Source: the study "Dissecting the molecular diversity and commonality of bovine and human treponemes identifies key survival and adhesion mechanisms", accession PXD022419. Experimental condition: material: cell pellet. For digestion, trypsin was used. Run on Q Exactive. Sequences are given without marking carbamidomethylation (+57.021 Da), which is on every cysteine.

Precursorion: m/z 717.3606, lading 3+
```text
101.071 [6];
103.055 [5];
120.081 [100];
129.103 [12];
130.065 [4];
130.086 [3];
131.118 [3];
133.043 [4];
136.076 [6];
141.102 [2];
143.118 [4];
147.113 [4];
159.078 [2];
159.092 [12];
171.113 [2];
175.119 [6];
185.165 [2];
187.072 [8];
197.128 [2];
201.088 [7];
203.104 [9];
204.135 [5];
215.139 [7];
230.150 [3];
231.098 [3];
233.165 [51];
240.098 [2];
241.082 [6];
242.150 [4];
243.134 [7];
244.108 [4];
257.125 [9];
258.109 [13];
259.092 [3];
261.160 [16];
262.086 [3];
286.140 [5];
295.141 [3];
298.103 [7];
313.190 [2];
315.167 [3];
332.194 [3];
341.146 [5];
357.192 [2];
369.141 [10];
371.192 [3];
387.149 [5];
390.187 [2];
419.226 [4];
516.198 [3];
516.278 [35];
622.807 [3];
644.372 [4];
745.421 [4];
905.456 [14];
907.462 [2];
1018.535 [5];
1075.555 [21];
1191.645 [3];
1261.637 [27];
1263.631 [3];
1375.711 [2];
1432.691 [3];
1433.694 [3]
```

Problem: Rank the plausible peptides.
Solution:
1. FLEEGAEIWGLCTKPSQGK, probability 0.99

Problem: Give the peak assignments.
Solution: 147.113 = y(1)+; 204.135 = y(2)+; 332.194 = y(3)+; 419.226 = y(4)+; 516.278 = y(5)+; 644.372 = y(6)+; 745.421 = y(7)+; 905.456 = y(8)+; 1018.535 = y(9)+; 1075.555 = y(10)+; 1261.637 = y(11)+; 261.160 = b(2)+; 129.103 = y(1)-H2O+; 130.086 = y(1)-NH3+; 315.167 = y(3)-NH3+; 622.807 = y(11)-NH3++; 233.165 = a(2)+; 143.118 = internal-GL-CO; 159.078 = internal-EG-CO; 171.113 = internal-GL; 187.072 = internal-EG; 201.088 = internal-AE; 215.139 = internal-LE-CO; 230.150 = internal-TK; 231.098 = internal-EE-CO; 240.098 = internal-EGA-H2O; 241.082 = internal-EE-H2O; 243.134 = internal-LE; 244.108 = internal-WG; 258.109 = internal-EGA; 259.092 = internal-EE; 262.086 = internal-CT; 313.190 = internal-KPS; 357.192 = internal-IWG; 371.192 = internal-GAEI; 387.149 = internal-EEGA; 101.071 = imm(Q); 120.081 = imm(F); 133.043 = imm(C(cam)); 159.092 = imm(W)

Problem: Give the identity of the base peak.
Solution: m/z 120.081: imm(F), the immonium ion of phenylalanine.